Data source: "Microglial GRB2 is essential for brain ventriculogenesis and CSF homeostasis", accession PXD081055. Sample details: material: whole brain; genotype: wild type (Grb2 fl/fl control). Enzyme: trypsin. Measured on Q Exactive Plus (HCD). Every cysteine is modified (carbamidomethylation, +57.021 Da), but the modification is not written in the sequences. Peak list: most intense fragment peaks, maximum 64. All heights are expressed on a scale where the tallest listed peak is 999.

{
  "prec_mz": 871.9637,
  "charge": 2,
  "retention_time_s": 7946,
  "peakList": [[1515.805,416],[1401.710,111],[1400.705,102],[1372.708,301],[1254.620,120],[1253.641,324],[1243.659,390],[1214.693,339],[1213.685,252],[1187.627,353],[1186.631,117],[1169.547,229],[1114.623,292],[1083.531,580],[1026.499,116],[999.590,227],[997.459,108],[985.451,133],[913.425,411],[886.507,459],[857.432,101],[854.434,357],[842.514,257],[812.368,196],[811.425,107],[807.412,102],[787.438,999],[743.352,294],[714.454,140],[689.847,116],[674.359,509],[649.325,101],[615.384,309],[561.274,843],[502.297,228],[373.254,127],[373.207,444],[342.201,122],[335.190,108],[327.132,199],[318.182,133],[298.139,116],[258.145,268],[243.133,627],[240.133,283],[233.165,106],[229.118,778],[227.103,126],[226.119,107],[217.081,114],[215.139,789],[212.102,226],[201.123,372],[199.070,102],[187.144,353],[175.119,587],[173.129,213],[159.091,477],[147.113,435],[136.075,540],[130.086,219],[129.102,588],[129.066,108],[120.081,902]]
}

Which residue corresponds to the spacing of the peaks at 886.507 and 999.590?
The gap amounts to 113.083; the matching residue is leucine or isoleucine (L/I) at residue mass 113.084.

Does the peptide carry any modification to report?
No modification to report.

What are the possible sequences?
1) LGSLEEDLVLIGNTGGR [99%]

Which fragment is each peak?
175.119 -> y1 | 561.274 -> y6 | 674.359 -> y7 | 787.438 -> y8 | 886.507 -> y9 | 999.590 -> y10 | 1114.623 -> y11 | 1243.659 -> y12 | 1372.708 -> y13 | 258.145 -> b3 | 857.432 -> b8 | 240.133 -> b3-H2O
Further peaks fit a co-eluting peptide: IESYAAVNHISQLSEEQVLEVVR (3+), giving 243.133 -> b2 | 373.254 -> y3 | 502.297 -> y4 | 615.384 -> y5 | 714.454 -> y6 | 842.514 -> y7 | 1187.627 -> y10 | 1515.805 -> y13